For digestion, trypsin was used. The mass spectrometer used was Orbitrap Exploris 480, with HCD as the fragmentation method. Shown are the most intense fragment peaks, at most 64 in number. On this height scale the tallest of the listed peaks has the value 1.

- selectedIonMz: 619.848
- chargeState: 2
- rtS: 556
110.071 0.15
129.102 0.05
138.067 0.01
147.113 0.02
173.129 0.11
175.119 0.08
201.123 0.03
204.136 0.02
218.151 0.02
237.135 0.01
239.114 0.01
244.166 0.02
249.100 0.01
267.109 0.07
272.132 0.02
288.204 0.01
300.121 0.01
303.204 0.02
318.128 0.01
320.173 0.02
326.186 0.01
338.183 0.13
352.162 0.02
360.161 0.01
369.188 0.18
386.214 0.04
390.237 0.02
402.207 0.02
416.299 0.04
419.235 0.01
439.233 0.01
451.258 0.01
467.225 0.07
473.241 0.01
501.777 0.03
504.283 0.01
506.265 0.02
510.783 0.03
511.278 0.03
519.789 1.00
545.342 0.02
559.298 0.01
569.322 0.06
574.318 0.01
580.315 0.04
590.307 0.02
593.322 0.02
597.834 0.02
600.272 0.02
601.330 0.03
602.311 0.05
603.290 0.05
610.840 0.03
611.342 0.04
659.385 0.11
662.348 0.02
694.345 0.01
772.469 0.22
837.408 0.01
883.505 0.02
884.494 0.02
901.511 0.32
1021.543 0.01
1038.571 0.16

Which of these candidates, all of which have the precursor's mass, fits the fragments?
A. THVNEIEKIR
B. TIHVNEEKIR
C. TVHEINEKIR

The answer is C, TVHEINEKIR.

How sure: 0.99
Matched peaks: 175.12: y1 | 288.20: y2 | 416.30: y3 | 545.34: y4 | 659.39: y5 | 772.47: y6 | 901.51: y7 | 451.26: y7++ | 1038.57: y8 | 519.79: y8++ | 569.32: y9++ | 201.12: b2 | 338.18: b3 | 467.23: b4 | 580.32: b5 | 883.51: y7-H2O | 1021.54: y8-NH3 | 510.78: y8-H2O++ | 511.28: y8-NH3++ | 320.17: b3-H2O | 173.13: a2 | 439.23: a4 | 610.84: p-H2O++ | 237.14: internal VH | 239.11: internal HE-CO | 249.10: internal HE-H2O | 267.11: internal HE | 110.07: imm(H) | 611.34: p-H2O++ isotope